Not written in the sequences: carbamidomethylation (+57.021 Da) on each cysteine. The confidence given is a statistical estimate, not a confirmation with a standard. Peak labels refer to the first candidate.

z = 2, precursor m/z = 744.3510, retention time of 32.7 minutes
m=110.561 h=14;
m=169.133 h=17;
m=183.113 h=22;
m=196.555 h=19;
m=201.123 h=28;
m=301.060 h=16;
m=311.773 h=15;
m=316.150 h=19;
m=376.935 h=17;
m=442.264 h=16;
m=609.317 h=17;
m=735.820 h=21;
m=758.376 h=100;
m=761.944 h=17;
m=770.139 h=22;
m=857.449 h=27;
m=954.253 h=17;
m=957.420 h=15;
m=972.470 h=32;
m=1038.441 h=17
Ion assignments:
758.376,y7
972.470,y9
201.123,a2
857.449,y8
316.150,a3
Assignment: EVDTADVPANTEAR
Estimated confidence: 0.60
Precursor neutral mass: 1486.687 Da

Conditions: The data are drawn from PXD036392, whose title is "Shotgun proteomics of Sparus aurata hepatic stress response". Sample from Sparus aurata. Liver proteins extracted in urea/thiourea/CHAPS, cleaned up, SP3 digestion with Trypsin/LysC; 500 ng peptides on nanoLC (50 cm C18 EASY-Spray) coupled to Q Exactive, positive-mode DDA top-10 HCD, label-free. The sample: material: liver; trial: net handling; time: 45 days. Digestion of the proteins employed trypsin. MS/MS acquired on Q Exactive.